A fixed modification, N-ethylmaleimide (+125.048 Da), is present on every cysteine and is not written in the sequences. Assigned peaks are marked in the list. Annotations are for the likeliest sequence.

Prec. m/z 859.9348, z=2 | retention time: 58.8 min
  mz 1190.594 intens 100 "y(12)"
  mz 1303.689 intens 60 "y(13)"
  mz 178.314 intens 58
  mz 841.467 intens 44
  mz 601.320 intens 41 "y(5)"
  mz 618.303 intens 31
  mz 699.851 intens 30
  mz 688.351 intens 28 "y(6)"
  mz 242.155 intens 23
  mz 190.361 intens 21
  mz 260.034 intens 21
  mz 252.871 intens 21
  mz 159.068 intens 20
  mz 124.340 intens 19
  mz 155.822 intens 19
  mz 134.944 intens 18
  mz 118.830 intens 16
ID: AGVGMIGASVTSSPELDK [about even, 60%]; or anything else [about even, 40%]

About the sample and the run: The study covers Yarrowia lipolytica and Rhodotorula toruloides. Sample conditions: strain: IFO0880; material: cells; method: label-free data-dependent acquisition, Orbitrap Fusion Lumos. The proteins underwent trypsin digestion. Peptide fragmentation: HCD.